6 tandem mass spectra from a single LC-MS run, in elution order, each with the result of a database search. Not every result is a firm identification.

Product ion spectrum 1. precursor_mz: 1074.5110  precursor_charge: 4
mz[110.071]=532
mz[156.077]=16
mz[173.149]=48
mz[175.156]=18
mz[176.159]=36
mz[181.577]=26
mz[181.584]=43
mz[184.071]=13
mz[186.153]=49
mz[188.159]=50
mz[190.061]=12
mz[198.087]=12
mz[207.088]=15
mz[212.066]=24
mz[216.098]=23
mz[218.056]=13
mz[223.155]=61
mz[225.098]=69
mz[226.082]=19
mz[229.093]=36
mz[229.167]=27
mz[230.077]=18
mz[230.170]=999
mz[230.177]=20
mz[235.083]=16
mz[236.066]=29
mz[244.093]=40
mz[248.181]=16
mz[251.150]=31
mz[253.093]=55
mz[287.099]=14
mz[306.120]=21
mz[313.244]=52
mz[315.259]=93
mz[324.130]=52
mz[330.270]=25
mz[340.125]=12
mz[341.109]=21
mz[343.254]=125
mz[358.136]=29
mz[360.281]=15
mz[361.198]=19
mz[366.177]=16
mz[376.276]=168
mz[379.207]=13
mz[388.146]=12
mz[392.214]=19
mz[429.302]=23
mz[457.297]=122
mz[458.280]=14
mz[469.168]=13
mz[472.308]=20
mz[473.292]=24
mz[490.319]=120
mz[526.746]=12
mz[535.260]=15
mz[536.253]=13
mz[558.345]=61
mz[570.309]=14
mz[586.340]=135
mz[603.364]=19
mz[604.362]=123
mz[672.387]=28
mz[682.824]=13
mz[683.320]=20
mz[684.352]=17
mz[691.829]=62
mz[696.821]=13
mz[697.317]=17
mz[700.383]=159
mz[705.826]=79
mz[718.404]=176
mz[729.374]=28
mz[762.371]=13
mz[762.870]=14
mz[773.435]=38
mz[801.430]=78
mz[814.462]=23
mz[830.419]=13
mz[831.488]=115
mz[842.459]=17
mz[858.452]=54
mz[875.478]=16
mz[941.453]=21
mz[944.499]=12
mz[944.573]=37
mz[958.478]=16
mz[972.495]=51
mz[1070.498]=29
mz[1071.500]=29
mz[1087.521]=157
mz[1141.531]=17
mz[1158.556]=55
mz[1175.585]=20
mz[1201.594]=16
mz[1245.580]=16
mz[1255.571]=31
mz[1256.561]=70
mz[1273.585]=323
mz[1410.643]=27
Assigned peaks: 376.276 [y1+ +K[TMT6plex]], 490.319 [y2+ +N], 604.362 [y3+ +N], 718.404 [y4+ +N], 831.488 [y5+ +I], 944.573 [y6+ +I], 343.254 [b1+ +[TMT6plex]-L], 457.297 [b2+ +N], 586.340 [b3+ +E], 700.383 [b4+ +N], 801.430 [b5+ +T], 858.452 [b6+ +G], 972.495 [b7+ +N], 1087.521 [b8+ +D], 1158.556 [b9+ +A], 1273.585 [b10+ +D], 1410.643 [b11+ +H], 705.826 [b11++], 762.371 [b12++ +I], 472.308 [y2-H2O+], 473.292 [y2-NH3+], 814.462 [y5-NH3+], 1070.498 [b8-NH3+], 1141.531 [b9-NH3+], 1255.571 [b10-H2O+], 1256.561 [b10-NH3+], 696.821 [b11-H2O++], 697.317 [b11-NH3++], 315.259 [a1+], 429.302 [a2+], 558.345 [a3+], 672.387 [a4+], 773.435 [a5+], 944.499 [a7+], 198.087 [internal-NT-H2O], 216.098 [internal-NT], 223.155 [internal-HI-CO], 225.098 [internal-DH-CO], 226.082 [internal-NE-H2O], 229.093 [internal-NN], 230.077 [internal-ND], 244.093 [internal-NE], 251.150 [internal-HI], 253.093 [internal-DH], 287.099 [internal-GND], 324.130 [internal-ADH], 340.125 [internal-NEN-H2O], 358.136 [internal-NEN], 366.177 [internal-DHI], 379.207 [internal-HIQ], 388.146 [internal-TGND], 110.071 [imm H], 230.170 [whole tag], 762.870 [b12++ isotope], 1071.500 [b8-NH3+ isotope]
Best candidate: [TMT6plex]-LNENTGNDADHIQNEDNK[TMT6plex]MS[Phospho]SQNNEIINNNK[TMT6plex], 0.50; or [TMT6plex]-LNENTGNDADHIQNEDNK[TMT6plex]MSS[Phospho]QNNEIINNNK[TMT6plex], 0.50
Too few site-determining ions to place the modification firmly.
Protein match: Ubiquitin-like protein, putative (PF3D7_0922100, Q8I2T2)

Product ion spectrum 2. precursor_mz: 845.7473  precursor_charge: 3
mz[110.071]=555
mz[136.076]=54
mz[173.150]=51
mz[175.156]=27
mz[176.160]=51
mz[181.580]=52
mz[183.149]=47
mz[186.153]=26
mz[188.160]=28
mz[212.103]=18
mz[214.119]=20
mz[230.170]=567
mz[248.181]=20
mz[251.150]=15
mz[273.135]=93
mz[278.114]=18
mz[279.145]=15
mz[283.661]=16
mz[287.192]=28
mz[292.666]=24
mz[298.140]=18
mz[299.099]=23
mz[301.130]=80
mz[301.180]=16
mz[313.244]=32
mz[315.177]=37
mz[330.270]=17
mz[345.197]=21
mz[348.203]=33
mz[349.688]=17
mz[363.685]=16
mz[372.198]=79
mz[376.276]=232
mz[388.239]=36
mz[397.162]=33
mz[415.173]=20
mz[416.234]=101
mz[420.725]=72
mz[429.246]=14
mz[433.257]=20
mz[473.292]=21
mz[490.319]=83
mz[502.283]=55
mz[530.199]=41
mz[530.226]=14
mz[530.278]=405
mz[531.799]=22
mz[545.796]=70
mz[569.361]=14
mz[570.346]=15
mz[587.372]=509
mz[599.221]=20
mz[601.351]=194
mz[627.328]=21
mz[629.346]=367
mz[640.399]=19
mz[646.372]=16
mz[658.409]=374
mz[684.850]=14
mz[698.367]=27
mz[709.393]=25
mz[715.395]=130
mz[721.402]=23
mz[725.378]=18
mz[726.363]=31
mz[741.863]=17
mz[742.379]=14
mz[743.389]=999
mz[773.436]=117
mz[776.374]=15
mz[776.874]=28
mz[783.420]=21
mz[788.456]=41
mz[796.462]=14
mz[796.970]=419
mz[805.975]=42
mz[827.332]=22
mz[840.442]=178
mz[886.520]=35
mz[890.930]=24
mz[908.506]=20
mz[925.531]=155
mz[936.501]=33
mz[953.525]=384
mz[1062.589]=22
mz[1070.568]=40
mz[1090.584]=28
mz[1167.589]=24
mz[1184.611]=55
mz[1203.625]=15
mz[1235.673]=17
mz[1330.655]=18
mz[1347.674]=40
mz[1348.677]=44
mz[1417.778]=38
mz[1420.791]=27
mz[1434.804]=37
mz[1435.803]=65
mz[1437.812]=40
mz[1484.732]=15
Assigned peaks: 376.276 [y1+ +K[TMT6plex]], 490.319 [y2+ +N], 587.372 [y3+ +P], 658.409 [y4+ +A], 773.436 [y5+ +D], 886.520 [y6+ +I], 287.192 [b1+ +[TMT6plex]-G], 416.234 [b2+ +E], 530.278 [b3+ +N], 629.346 [b4+ +V], 743.389 [b5+ +N], 840.442 [b6+ +P], 953.525 [b7+ +L], 1090.584 [b8+ +H], 545.796 [b8++], 627.328 [b9++ +Y], 741.863 [b11++ +ND], 473.292 [y2-NH3+], 569.361 [y3-H2O+], 570.346 [y3-NH3+], 640.399 [y4-H2O+], 1070.568 [y8-H3PO4+], 1184.611 [y9-H3PO4+], 1347.674 [y10-H3PO4+], 1484.732 [y11-H3PO4+], 725.378 [b5-H2O+], 726.363 [b5-NH3+], 936.501 [b7-NH3+], 776.374 [b12-H3PO4++], 388.239 [a2+], 502.283 [a3+], 601.351 [a4+], 715.395 [a5+], 925.531 [a7+], 1062.589 [a8+], 212.103 [internal-NP], 214.119 [internal-NV], 251.150 [internal-LH], 273.135 [internal-HY-CO], 278.114 [internal-YN], 301.130 [internal-HY], 348.203 [internal-PLH], 415.173 [internal-HYN], 530.199 [internal-HYND], 110.071 [imm H], 136.076 [imm Y], 230.170 [whole tag], 776.874 [b12-H3PO4++ isotope], 1348.677 [y10-H3PO4+ isotope]
Best candidate: [TMT6plex]-GENVNPLHYNDS[Phospho]IDAPNK[TMT6plex], 0.99
Modified residues: a TMT 6/10/11-plex tag on the N-terminus, phosphorylation on S12 and a TMT 6/10/11-plex tag on K18; Error: -0.3 ppm; Protein match: Tubby domain-containing protein, putative (PF3D7_1406100, Q8IM33)

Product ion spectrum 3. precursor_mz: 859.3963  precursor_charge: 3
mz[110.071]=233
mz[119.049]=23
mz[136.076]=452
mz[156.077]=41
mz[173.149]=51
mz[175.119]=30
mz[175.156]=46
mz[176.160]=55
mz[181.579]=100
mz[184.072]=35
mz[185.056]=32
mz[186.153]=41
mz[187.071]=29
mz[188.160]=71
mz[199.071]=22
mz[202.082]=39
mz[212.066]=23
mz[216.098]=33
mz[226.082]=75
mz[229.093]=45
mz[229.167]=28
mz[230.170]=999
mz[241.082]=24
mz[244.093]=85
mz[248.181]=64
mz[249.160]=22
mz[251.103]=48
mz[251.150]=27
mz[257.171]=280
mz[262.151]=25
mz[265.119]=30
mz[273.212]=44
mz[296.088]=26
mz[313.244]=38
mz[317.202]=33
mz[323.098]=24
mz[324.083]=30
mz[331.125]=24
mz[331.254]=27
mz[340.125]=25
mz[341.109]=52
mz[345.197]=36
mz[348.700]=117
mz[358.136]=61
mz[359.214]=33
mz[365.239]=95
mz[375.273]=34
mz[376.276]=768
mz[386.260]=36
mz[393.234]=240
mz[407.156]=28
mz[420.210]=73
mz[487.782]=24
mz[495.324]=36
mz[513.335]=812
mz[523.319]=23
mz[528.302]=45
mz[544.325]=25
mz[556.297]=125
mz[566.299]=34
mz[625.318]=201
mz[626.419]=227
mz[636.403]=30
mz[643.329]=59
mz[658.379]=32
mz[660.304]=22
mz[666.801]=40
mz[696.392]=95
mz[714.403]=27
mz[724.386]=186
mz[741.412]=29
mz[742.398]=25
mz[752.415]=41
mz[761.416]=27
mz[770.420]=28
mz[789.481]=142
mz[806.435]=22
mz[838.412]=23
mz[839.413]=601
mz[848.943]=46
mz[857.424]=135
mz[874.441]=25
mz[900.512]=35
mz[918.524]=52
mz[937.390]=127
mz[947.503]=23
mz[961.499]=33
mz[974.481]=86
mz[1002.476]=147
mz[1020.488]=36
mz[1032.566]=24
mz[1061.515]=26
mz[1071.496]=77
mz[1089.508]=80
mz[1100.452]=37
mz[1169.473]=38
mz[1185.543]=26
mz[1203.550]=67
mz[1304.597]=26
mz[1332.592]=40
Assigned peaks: 376.276 [y1+ +K[TMT6plex]], 513.335 [y2+ +H], 257.171 [y2++], 626.419 [y3+ +I], 789.481 [y4+ +Y], 918.524 [y5+ +E], 1032.566 [y6+ +N], 393.234 [b1+ +[TMT6plex]-Y], 556.297 [b2+ +Y], 937.390 [b5+ +S[Phospho]VD], 1100.452 [b6+ +Y], 495.324 [y2-H2O+], 900.512 [y5-H2O+], 625.318 [b3-H3PO4+], 724.386 [b4-H3PO4+], 839.413 [b5-H3PO4+], 1002.476 [b6-H3PO4+], 1089.508 [b7-H3PO4+], 1169.473 [b7-H2O+], 1203.550 [b8-H3PO4+], 1332.592 [b9-H3PO4+], 365.239 [a1+], 528.302 [a2+], 184.072 [internal-SN-H2O], 202.082 [internal-SN], 216.098 [internal-NE-CO], 226.082 [internal-NE-H2O], 229.093 [internal-NN], 244.093 [internal-NE], 251.103 [internal-YS], 251.150 [internal-IH], 331.125 [internal-SNE], 340.125 [internal-NEN-H2O], 358.136 [internal-NEN], 407.156 [internal-NEY], 110.071 [imm H], 136.076 [imm Y], 230.170 [whole tag]
Best candidate: [TMT6plex]-YYS[Phospho]VDYSNENNEYIHK[TMT6plex], 0.98
Modified residues: a TMT 6/10/11-plex tag on the N-terminus, phosphorylation on S3 and a TMT 6/10/11-plex tag on K16; Error: -0.1 ppm; Protein match: Protein CINCH (PF3D7_0407800, Q9U0K8)

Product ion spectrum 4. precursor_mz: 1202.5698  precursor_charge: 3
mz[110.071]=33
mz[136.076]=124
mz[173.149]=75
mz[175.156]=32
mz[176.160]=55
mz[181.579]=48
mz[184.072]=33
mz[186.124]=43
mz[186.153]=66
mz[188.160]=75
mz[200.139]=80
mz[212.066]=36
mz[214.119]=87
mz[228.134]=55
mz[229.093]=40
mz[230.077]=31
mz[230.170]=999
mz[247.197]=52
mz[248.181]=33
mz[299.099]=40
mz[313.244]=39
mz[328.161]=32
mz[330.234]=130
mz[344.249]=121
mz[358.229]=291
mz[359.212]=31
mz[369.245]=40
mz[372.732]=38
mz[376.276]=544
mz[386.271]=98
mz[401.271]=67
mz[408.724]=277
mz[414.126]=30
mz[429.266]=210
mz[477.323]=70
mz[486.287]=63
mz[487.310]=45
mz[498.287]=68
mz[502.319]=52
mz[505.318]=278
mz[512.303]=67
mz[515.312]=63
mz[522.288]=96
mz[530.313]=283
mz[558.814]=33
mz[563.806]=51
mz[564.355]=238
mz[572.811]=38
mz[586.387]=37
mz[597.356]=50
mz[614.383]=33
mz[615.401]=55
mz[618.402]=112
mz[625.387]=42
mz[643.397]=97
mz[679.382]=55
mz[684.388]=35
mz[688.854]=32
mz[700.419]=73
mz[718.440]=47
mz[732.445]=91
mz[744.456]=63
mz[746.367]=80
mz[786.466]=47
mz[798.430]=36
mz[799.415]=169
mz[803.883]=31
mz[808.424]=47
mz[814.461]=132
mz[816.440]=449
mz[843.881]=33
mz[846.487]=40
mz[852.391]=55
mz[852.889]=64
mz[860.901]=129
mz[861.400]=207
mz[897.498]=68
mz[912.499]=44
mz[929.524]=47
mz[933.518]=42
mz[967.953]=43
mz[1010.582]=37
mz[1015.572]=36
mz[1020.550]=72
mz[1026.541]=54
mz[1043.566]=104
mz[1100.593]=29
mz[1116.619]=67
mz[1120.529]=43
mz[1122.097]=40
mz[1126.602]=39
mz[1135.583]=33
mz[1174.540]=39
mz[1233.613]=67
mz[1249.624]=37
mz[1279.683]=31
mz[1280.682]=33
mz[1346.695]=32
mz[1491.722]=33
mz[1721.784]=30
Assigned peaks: 376.276 [y1+ +K[TMT6plex]], 505.318 [y2+ +E], 618.402 [y3+ +I], 732.445 [y4+ +N], 846.487 [y5+ +N], 933.518 [y6+ +S], 1020.550 [y7+ +S], 386.271 [b1+ +[TMT6plex]-R], 515.312 [b2+ +E], 614.383 [b3+ +V], 816.440 [b5+ +SD], 408.724 [b5++], 929.524 [b6+ +L], 1043.566 [b7+ +N], 522.288 [b7++], 572.811 [b8++ +T], 487.310 [y2-H2O+], 498.287 [b2-NH3+], 597.356 [b3-NH3+], 684.388 [b4-NH3+], 798.430 [b5-H2O+], 799.415 [b5-NH3+], 912.499 [b6-NH3+], 1026.541 [b7-NH3+], 1126.602 [b8-H2O+], 563.806 [b8-H2O++], 688.854 [b10-H3PO4++], 1491.722 [b11-H3PO4+], 746.367 [b11-H3PO4++], 860.901 [b13-H3PO4++], 586.387 [a3+], 1015.572 [a7+], 328.161 [internal-NVN], 136.076 [imm Y], 230.170 [whole tag], 861.400 [b13-H3PO4++ isotope]
Best candidate: [TMT6plex]-REVSDLNTYS[Phospho]DNDVNVNINNSSNNIEK[TMT6plex], 0.60; or [TMT6plex]-REVSDLNT[Phospho]YSDNDVNVNINNSSNNIEK[TMT6plex], 0.40
Too few site-determining ions to place the modification firmly.
Protein match: GPN-loop GTPase 1 (PF3D7_1201500, Q8I630)

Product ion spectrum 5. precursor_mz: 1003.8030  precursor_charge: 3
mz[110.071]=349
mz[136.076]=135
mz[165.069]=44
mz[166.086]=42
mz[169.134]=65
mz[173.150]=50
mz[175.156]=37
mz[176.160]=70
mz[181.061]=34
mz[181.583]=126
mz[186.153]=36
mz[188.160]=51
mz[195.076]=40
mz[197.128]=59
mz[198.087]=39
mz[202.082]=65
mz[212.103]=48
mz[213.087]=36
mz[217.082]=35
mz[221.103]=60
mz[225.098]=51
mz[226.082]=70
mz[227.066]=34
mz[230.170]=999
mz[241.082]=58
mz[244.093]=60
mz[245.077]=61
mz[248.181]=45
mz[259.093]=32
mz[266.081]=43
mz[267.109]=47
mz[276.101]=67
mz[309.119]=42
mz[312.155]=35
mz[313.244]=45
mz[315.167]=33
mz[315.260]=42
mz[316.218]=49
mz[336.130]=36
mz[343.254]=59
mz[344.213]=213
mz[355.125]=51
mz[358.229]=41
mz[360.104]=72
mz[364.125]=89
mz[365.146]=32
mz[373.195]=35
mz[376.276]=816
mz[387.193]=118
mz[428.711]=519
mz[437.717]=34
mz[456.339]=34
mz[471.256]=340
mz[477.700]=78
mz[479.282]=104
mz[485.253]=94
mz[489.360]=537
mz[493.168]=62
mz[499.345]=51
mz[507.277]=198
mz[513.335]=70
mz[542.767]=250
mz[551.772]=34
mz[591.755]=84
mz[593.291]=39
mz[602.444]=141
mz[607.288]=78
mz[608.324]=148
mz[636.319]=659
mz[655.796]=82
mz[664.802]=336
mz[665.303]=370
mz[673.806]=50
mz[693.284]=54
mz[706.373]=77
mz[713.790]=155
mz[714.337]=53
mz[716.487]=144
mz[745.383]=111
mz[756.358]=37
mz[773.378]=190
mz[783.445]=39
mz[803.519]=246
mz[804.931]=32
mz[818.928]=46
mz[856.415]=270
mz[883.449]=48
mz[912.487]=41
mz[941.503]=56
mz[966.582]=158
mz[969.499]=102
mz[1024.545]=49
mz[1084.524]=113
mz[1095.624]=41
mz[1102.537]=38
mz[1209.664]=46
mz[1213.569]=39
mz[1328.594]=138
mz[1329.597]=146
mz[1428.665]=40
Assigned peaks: 376.276 [y1+ +K[TMT6plex]], 489.360 [y2+ +I], 602.444 [y3+ +I], 716.487 [y4+ +N], 803.519 [y5+ +S], 966.582 [y6+ +Y], 1095.624 [y7+ +E], 1209.664 [y8+ +N], 344.213 [b1+ +[TMT6plex]-N], 507.277 [b2+ +Y], 636.319 [b3+ +E], 773.378 [b4+ +H], 387.193 [b4++], 477.700 [b5++ +T[Phospho]], 591.755 [b7++ +ID], 713.790 [b9++ +ED], 756.358 [b4-NH3+], 856.415 [b5-H3PO4+], 428.711 [b5-H3PO4++], 969.499 [b6-H3PO4+], 485.253 [b6-H3PO4++], 1084.524 [b7-H3PO4+], 542.767 [b7-H3PO4++], 1213.569 [b8-H3PO4+], 607.288 [b8-H3PO4++], 1328.594 [b9-H3PO4+], 664.802 [b9-H3PO4++], 714.337 [b10-H3PO4++], 316.218 [a1+], 479.282 [a2+], 608.324 [a3+], 745.383 [a4+], 202.082 [internal-SN], 217.082 [internal-DE-CO], 226.082 [internal-NE-H2O], 227.066 [internal-DE-H2O], 244.093 [internal-NE], 245.077 [internal-DE], 267.109 [internal-EH], 276.101 [internal-M[Oxidation]Q], 315.167 [internal-SNI], 360.104 [internal-DED], 365.146 [internal-YSN], 110.071 [imm H], 136.076 [imm Y], 230.170 [whole tag], 665.303 [b9-H3PO4++ isotope], 1329.597 [b9-H3PO4+ isotope]
Best candidate: [TMT6plex]-NYEHT[Phospho]IDEDVM[Oxidation]QNEYSNIIK[TMT6plex], 0.99
Modified residues: a TMT 6/10/11-plex tag on the N-terminus, phosphorylation on T5, oxidation on M11 and a TMT 6/10/11-plex tag on K20; Error: -0.3 ppm; Protein match: Uncharacterized protein (PF3D7_1025900, A0A143ZYA5)

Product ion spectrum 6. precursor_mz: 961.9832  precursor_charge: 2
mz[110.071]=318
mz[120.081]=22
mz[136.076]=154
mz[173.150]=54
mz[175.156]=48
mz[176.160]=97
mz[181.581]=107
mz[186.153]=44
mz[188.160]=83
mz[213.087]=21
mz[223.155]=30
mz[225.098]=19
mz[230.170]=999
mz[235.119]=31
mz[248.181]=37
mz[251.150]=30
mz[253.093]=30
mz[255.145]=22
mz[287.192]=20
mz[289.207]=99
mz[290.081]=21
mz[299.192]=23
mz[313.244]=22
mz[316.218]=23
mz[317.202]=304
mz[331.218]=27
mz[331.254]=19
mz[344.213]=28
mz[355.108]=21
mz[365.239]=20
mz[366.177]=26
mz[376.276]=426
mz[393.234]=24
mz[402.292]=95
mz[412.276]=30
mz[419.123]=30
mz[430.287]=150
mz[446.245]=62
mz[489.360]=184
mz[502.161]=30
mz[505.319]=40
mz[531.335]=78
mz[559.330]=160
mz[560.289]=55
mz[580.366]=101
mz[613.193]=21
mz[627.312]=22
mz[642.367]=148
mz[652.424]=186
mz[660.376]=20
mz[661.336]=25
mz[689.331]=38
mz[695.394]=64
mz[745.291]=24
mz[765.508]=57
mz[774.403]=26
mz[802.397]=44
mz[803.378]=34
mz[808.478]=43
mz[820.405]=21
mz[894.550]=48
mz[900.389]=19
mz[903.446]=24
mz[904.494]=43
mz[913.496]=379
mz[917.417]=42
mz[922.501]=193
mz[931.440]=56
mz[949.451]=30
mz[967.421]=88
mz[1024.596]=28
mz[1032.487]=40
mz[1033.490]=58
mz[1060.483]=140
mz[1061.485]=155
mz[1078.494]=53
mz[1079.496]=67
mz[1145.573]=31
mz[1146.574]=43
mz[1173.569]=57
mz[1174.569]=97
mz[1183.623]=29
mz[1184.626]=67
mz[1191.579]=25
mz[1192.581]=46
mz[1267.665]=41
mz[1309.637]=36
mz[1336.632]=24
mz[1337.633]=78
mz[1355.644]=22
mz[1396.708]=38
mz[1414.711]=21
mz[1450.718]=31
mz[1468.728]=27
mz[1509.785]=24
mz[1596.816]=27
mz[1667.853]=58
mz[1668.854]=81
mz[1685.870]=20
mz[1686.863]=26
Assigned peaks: 376.276 [y1+ +K[TMT6plex]], 489.360 [y2+ +L], 652.424 [y3+ +Y], 765.508 [y4+ +I], 894.550 [y5+ +E], 1183.623 [y7+ +C[Carbamidomethyl]E], 317.202 [b1+ +[TMT6plex]-S], 430.287 [b2+ +L], 559.330 [b3+ +E], 412.276 [b2-H2O+], 642.367 [b4-H3PO4+], 802.397 [b5-H3PO4+], 931.440 [b6-H3PO4+], 1060.483 [b7-H3PO4+], 1173.569 [b8-H3PO4+], 1336.632 [b9-H3PO4+], 289.207 [a1+], 402.292 [a2+], 531.335 [a3+], 419.123 [internal-C[Carbamidomethyl]EE], 136.076 [imm Y], 230.170 [whole tag], 1061.485 [b7-H3PO4+ isotope]
Best candidate: [TMT6plex]-SLET[Phospho]C[Carbamidomethyl]EEIYLK[TMT6plex], 0.99
Modified residues: a TMT 6/10/11-plex tag on the N-terminus, phosphorylation on T4, carbamidomethylation on C5 and a TMT 6/10/11-plex tag on K11; Error: +0.2 ppm; Protein match: Long-chain-fatty-acid--CoA ligase (PF3D7_0525100, Q8I3L4)

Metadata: This one is from Plasmodium falciparum 3D7. Saponin-lysed schizont pellets, urea lysis, LysC/trypsin digestion, TMT10plex labelling and pooling, SMOAC (TiO2 then Fe-NTA) phosphopeptide enrichment, basic reversed-phase fractionation; Orbitrap Eclipse with HCD MS2 or SPS-MS3 acquisition. Sample conditions: strain: 3D7 DiCre PP7-HA:loxP; material: schizonts (saponin-lysed parasite pellet); medium: RPMI 1640 with Albumax II in human erythrocytes; extract: SMOAC phosphopeptide enrichment, basic reversed-phase fractionation; tmt channels: vehicle (DMSO) vs rapamycin-induced PP7 disruption, 5 each; fraction: fraction 4. For digestion, trypsin was used. Run on Orbitrap Eclipse, fragmented with HCD.